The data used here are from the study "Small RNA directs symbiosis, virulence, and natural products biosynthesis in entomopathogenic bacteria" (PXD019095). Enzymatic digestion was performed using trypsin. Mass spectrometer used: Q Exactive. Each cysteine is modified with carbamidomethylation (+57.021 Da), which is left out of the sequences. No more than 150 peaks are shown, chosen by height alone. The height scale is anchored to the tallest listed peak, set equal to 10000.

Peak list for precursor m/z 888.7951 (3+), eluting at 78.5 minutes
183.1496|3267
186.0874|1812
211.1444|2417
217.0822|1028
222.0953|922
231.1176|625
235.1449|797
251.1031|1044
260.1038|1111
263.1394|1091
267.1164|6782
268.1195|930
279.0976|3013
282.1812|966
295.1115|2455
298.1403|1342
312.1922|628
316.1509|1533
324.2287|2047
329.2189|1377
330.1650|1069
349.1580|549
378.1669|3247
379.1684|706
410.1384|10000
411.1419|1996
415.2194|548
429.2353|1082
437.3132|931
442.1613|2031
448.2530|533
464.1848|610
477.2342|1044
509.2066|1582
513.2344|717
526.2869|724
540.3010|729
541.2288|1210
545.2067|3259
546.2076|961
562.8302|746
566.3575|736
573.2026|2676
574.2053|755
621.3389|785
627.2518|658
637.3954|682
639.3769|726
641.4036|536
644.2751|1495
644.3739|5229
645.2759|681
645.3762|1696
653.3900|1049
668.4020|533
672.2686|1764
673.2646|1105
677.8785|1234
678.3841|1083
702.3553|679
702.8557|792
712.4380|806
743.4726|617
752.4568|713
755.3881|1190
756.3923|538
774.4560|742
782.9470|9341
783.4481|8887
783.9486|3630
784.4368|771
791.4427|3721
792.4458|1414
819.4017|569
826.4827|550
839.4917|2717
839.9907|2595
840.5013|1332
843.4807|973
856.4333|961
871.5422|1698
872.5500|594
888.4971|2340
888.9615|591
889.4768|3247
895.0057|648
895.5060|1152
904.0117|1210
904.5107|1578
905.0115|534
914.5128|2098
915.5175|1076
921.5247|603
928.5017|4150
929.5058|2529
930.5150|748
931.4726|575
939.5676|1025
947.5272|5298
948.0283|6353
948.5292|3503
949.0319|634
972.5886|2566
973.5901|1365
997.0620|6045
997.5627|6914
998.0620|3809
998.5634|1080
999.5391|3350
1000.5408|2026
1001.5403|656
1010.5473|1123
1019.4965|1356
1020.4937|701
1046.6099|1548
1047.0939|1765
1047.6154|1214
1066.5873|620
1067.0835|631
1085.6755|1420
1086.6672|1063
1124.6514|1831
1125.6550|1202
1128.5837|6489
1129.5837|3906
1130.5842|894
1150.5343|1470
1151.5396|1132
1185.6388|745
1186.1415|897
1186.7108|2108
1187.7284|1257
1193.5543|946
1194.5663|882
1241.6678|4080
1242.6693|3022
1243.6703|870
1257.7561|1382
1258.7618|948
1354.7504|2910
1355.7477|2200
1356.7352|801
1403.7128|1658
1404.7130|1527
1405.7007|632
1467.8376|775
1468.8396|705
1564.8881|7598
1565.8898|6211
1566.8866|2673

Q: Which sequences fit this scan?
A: MYDYVVSELPILIEAHFPVTTAR
How sure: 99%

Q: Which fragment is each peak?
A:
m/z 448.2530: y4
m/z 644.3739: y6
m/z 791.4427: y7
m/z 928.5017: y8
m/z 999.5391: y9
m/z 1128.5837: y10
m/z 1241.6678: y11
m/z 621.3389: y11++
m/z 1354.7504: y12
m/z 677.8785: y12++
m/z 1467.8376: y13
m/z 1564.8881: y14
m/z 782.9470: y14++
m/z 839.4917: y15++
m/z 904.0117: y16++
m/z 947.5272: y17++
m/z 997.0620: y18++
m/z 1185.6388: y21++
m/z 295.1115: b2
m/z 410.1384: b3
m/z 573.2026: b4
m/z 672.2686: b5
m/z 895.0057: y16-H2O++
m/z 895.5060: y16-NH3++
m/z 267.1164: a2
m/z 545.2067: a4
m/z 644.2751: a5
m/z 183.1496: int(LP-CO)
m/z 211.1444: int(LP)
m/z 217.0822: int(SE)
m/z 235.1449: int(YV-CO)
m/z 251.1031: int(YD-CO)
m/z 263.1394: int(YV)
m/z 279.0976: int(YD)
m/z 298.1403: int(VSE-H2O)
m/z 316.1509: int(VSE)
m/z 324.2287: int(LPI)
m/z 330.1650: int(SEL)
m/z 378.1669: int(DYV)
m/z 415.2194: int(VVSE)
m/z 429.2353: int(VSEL)
m/z 437.3132: int(LPIL)
m/z 442.1613: int(YDY)
m/z 477.2342: int(DYVV)
m/z 541.2288: int(YDYV)
m/z 566.3575: int(PILIE)
m/z 637.3954: int(PILIEA)
m/z 268.1195: a2 isotope
m/z 379.1684: int(DYV) isotope
m/z 411.1419: b3 isotope
m/z 546.2076: a4 isotope
m/z 574.2053: b4 isotope
m/z 645.2759: a5 isotope
m/z 645.3762: y6 isotope
m/z 673.2646: b5 isotope
m/z 678.3841: y12++ isotope
m/z 783.4481: y14++ isotope
m/z 783.9486: y14++ 2nd isotope
m/z 784.4368: y14++ 3rd isotope
m/z 792.4458: y7 isotope
m/z 839.9907: y15++ isotope
m/z 840.5013: y15++ 2nd isotope
m/z 904.5107: y16++ isotope
m/z 905.0115: y16++ 2nd isotope
m/z 929.5058: y8 isotope
m/z 930.5150: y8 2nd isotope
m/z 948.0283: y17++ isotope
m/z 948.5292: y17++ 2nd isotope
m/z 949.0319: y17++ 3rd isotope
m/z 997.5627: y18++ isotope
m/z 998.0620: y18++ 2nd isotope
m/z 998.5634: y18++ 3rd isotope
m/z 1000.5408: y9 isotope
m/z 1001.5403: y9 2nd isotope
m/z 1129.5837: y10 isotope
m/z 1130.5842: y10 2nd isotope
m/z 1186.1415: y21++ isotope
m/z 1242.6693: y11 isotope
m/z 1243.6703: y11 2nd isotope
m/z 1355.7477: y12 isotope
m/z 1356.7352: y12 2nd isotope
m/z 1468.8396: y13 isotope
m/z 1565.8898: y14 isotope
m/z 1566.8866: y14 2nd isotope

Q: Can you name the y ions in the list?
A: y4, y6, y7, y8, y9, y10, y11, y12, y13, y14, y15, y16, y17, y18 and y21.

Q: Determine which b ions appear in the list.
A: b2, b3, b4 and b5.

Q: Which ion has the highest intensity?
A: The signal at m/z 410.1384 corresponds to b3, namely the first 3 residues (MYD), charge 1+.